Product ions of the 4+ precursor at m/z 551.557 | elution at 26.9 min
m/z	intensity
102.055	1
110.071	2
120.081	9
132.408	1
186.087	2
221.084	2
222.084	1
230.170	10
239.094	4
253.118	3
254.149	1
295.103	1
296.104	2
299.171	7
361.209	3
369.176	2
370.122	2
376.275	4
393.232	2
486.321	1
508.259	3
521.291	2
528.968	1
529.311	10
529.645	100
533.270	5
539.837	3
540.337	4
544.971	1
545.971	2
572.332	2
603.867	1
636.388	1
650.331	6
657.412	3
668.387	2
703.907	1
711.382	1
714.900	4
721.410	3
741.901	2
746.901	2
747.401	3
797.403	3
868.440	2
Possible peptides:
- [+229.1629]-YQEFAEQK[+229.1629]PTM[+15.9949]K[+229.1629] (prob. 99%)
PTMs: a TMT 6/10/11-plex tag on the N-terminus, a TMT 6/10/11-plex tag on K8, oxidation on M11 and a TMT 6/10/11-plex tag on K12
Formula: C91[13C]12H162N19[15N]3O28S
Intensity explained: 27%
Backbone bonds with an ion: 9 of 11
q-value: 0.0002
From protein: FprA family A-type flavoprotein (DQK91_13865, A0A6P1ZEH7)
Protein's organism: Oceanidesulfovibrio marinus
Fragment ions:
  230.170 tag ion
  120.081 imm(F)
  650.331 b3
  376.275 y1
  540.337 y5(2+) 13C
  361.209 y4(2+)
  539.837 y5(2+)
  721.410 y4
  657.412 y4-CH4SO
  797.403 b4
  741.901 b8(2+)
  868.440 b5
  521.291 b2
  668.387 y7(2+)
  393.232 b1
  102.055 imm(E)
  636.388 y7-CH4SO(2+)
  603.867 y6(2+)
  703.907 y8(2+)

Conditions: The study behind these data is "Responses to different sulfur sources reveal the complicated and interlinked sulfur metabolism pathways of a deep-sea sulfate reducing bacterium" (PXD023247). Species: Oceanidesulfovibrio marinus. The sample: run type: fraction series; strain: CS1; material: cells. The protein sample was treated with trypsin for digestion. Instrument: Q Exactive Plus, HCD.